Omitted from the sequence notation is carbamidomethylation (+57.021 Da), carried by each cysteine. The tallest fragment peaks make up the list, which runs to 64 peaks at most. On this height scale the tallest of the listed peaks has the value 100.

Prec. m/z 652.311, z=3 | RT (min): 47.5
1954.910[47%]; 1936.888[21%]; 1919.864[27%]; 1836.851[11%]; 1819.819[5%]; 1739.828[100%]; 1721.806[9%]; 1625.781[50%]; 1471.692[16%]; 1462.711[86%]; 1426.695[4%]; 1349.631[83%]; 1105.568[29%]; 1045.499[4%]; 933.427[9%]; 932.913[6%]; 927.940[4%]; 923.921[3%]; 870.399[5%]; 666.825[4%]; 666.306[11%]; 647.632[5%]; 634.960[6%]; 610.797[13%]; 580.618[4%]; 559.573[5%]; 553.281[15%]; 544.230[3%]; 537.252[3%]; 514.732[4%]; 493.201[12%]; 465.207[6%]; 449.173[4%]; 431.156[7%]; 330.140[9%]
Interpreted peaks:
mz,ion
1105.57,y9
553.28,y9²⁺
1462.71,y12
1625.78,y13
1739.83,y14
870.40,y14²⁺
330.14,b3
493.20,b4
610.80,b10²⁺
1349.63,b11
1721.81,y14-H2O
1836.85,y15-NH3
666.31,b11-H2O²⁺
465.21,a4
1954.91,parent
Peptide matches: {"TNNYLEDTRLEDQSTR": 0.45, "TNNYIEDTRLEDQSTR": 0.45}
Mass alone cannot separate the I and L versions.

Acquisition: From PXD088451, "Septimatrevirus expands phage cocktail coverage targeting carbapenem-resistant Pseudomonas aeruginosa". For digestion, trypsin was used. Mass spectrometer used: timsTOF HT.